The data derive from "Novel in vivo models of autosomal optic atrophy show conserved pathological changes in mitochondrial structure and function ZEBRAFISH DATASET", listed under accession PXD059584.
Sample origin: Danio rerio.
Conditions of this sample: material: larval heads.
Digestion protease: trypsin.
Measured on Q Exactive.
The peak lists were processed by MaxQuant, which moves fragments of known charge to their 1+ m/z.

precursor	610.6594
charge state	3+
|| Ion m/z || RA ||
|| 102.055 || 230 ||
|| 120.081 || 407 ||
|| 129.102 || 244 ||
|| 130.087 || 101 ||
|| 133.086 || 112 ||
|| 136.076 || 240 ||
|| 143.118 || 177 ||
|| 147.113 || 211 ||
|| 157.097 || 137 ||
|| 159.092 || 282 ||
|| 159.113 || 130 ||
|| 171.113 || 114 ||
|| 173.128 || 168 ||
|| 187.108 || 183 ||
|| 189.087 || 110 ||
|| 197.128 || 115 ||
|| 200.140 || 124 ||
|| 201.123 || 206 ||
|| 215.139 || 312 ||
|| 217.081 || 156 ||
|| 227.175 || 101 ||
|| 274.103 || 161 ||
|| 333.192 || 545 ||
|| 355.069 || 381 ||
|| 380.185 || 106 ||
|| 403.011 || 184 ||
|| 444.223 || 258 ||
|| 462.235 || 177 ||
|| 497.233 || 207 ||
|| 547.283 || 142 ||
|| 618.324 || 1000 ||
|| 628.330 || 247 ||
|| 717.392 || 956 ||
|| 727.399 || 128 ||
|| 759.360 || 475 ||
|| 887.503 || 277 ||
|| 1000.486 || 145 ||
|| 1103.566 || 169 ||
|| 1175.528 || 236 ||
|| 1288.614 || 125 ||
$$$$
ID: LSVEQAVSEGIVGVEWK, 0.99
Modified residues: none | Elemental formula: C82H132N20O27 | Calculated monoisotopic mass: 1828.9571 Da | Share of listed intensity explained: 67% | Cleavages seen: 10 of 16 | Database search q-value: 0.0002 | Species: Danio rerio | Precursor neutral mass: 1828.956 Da
Explained peaks: 147.113 = y1, 333.192 = y2, 462.235 = y3, 618.324 = y5, 717.392 = y6, 887.503 = y8, 1103.566 = y10, 201.123 = b2, 628.330 = b6, 727.399 = b7, 1000.486 = b10, 129.102 = y1-H2O, 130.087 = y1-NH3, 444.223 = y3-H2O, 173.128 = a2, 143.118 = internal-AV-CO, 157.097 = internal-VG, 159.113 = internal-SV-CO, 171.113 = internal-AV, 187.108 = internal-SV, 189.087 = internal-SE-CO, 217.081 = internal-SE, 274.103 = internal-SEG, 102.055 = imm. E, 159.092 = imm. W